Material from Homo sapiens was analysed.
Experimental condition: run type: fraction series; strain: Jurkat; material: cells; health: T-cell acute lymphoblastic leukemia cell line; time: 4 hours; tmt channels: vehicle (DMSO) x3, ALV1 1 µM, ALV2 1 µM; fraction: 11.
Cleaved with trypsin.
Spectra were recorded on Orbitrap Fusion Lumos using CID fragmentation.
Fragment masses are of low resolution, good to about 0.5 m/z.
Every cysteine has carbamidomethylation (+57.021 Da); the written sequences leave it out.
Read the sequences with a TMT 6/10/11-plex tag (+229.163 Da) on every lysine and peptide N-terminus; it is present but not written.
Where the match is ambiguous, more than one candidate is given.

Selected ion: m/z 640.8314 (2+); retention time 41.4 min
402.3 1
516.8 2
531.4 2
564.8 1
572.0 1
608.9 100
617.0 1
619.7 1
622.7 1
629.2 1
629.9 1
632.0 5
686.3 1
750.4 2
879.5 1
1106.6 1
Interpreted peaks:
- y3+ +QVR, 402.3
- y4+ +E, 531.4
- b4+, 750.4
- b5+ +E, 879.5
- prec-H2O++, 632.0
What it could be:
1. M[+15.9949]MLEEQVR (45%)
2. MM[+15.9949]LEEQVR (45%)
From protein: Transcription factor AP-4 (TFAP4, Q01664)
Species: Homo sapiens